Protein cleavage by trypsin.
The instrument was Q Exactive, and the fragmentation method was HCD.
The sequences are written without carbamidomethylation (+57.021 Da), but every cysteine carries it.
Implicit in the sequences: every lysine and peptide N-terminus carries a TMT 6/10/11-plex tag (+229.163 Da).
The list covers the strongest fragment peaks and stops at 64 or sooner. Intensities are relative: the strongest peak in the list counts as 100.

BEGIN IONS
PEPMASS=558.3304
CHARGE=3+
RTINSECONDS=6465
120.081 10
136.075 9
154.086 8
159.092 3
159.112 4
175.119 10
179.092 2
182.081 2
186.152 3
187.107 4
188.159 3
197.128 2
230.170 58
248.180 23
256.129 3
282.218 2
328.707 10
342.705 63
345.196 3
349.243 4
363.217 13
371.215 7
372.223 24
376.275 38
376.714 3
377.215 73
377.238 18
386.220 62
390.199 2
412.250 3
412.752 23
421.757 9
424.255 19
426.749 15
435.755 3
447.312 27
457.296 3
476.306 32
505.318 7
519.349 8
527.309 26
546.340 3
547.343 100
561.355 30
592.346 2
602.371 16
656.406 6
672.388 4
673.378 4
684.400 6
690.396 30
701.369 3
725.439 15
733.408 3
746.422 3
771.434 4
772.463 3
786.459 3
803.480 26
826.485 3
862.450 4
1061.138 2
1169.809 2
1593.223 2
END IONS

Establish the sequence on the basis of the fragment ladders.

The precursor at m/z 558.3304, charge 3+, has a neutral mass of 1671.969 Da.

In the y series, reading runs from the C-terminus and begins at water plus a proton (19.018):
y1 376.275: +357.257 = K(+229.16)
y2 447.312: +71.037 = A
y3 561.355: +114.043 = N
y4 690.396: +129.041 = E
y5 803.480: +113.084 = L/I
What remains between the final y ion and the whole peptide (MH+)? 869.50 = an open gap

The b series is read from the N-terminus and starts from a proton (1.007):
b1 377.238: +376.231 = F with the terminal +229.16
b2 476.306: +99.068 = V
b3 547.343: +71.037 = A
b4 684.400: +137.057 = H
b5 771.434: +87.034 = S

Between the cleavages of b 771.434 and y 803.480, by the precursor mass: 99.07 = V

The peptide in the match is FVAHSVLENAK, at 1671.971 Da by calculation. Note that the steps do not separate L from I.

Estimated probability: 99%
Annotated peaks: {"imm F": 120.081, "int SV-CO": 159.112, "int SV": 187.107, "tag ion": 230.170, "b4^2": 342.705, "a1": 349.243, "y1": 376.275, "b5-H2O^2": 377.215, "b1": 377.238, "b5^2": 386.220, "b6-H2O^2": 426.749, "b6^2": 435.755, "y2": 447.312, "b2": 476.306, "a3": 519.349, "b3": 547.343, "y3": 561.355, "a4": 656.406, "y4-H2O": 672.388, "y4-NH3": 673.378, "b4": 684.400, "y4": 690.396, "b5": 771.434, "y5-NH3": 786.459, "y5": 803.480}